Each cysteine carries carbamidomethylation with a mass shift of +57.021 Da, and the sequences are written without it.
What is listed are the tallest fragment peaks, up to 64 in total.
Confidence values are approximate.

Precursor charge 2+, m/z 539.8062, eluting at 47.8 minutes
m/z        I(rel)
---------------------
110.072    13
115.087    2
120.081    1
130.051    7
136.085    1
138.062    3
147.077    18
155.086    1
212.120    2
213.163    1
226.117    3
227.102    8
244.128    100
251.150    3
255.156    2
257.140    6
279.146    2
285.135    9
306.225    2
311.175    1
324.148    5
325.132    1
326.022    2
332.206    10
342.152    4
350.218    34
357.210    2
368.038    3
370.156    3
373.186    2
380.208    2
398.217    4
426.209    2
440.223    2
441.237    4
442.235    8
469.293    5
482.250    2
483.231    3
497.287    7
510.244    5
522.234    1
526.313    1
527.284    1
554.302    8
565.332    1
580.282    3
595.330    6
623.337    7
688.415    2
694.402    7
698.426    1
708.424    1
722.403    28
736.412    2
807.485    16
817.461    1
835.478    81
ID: VLHFGPAIPQ (99%)
Modified residues: none | Elemental formula: C52H79N13O12 | Monoisotopic mass: 1077.5971 Da | Share of listed intensity explained: 82% | Cleavages seen: 7 of 9 | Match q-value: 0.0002 | Cleavage: one end was not made by the enzyme | Order not fixed by the main ion series: V1-L2, P6-A7
Ions assigned:
110.072 → imm H
120.081 → imm F
130.051 → y1-NH3
147.077 → y1
213.163 → b2
226.117 → y2-H2O
227.102 → y2-NH3
244.128 → y2
251.150 → int. LH
257.140 → int. HF-CO
285.135 → int. HF
332.206 → b3-H2O
350.218 → b3
357.210 → y3
373.186 → int. FGPA
398.217 → int. LHF
469.293 → a4
497.287 → b4
526.313 → a5
554.302 → b5
694.402 → a7
722.403 → b7
807.485 → a8
817.461 → b8-H2O
835.478 → b8

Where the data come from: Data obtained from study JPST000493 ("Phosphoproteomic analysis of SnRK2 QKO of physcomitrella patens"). Sample conditions: organism: Physcomitrella patens. enzyme=trypsin. Tandem mass spectra were obtained on TripleTOF 5600.